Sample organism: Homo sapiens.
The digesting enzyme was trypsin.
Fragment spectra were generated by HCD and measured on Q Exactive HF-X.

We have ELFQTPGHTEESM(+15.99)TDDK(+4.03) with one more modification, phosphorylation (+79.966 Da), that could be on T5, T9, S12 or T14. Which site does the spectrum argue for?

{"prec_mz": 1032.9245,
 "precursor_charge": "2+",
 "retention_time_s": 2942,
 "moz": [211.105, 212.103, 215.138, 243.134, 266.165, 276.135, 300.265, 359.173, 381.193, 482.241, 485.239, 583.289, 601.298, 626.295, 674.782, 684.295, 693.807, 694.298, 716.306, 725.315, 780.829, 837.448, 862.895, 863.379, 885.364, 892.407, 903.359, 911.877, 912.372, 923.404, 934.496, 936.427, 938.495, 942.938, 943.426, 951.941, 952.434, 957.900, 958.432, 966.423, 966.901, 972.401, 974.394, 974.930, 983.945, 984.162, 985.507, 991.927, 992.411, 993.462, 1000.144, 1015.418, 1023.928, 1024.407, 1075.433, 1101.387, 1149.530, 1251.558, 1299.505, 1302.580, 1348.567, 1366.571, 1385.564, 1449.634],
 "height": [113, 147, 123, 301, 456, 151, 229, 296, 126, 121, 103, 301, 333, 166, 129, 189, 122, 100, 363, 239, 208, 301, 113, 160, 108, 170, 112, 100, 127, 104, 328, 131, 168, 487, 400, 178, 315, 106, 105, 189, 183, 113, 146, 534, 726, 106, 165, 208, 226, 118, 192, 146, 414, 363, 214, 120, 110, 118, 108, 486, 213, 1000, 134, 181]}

It is T5, and not T9, that fits y9 at 1075.433 and y12 at 1366.571. On the basis of y6 at 716.306, y9 at 1075.433 and y12 at 1366.571, the site that fits is T5, not S12. y6 at 716.306, y9 at 1075.433 and y12 at 1366.571 will fit T5 but will not fit T14. The modification lies on T5, hence ELFQT(+79.97)PGHTEESM(+15.99)TDDK(+4.03).

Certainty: 0.99
Matched peaks:
215.138,a2
243.134,b2
266.165,y2
276.135,internal FQ
381.193,y3
482.241,y4
601.298,b5-H3PO4
626.295,b11-H3PO4^2+
674.782,y12-H2O^2+
716.306,y6
725.315,y13-H3PO4^2+
903.359,y15-NH3^2+
972.401,b8-H2O
974.394,y8
983.945,p-H3PO4^2+
1023.928,p-H2O^2+
1024.407,p-NH3^2+
1075.433,y9
1251.558,b11-H3PO4
1302.580,y12-CH4SO
1348.567,y12-H2O
1366.571,y12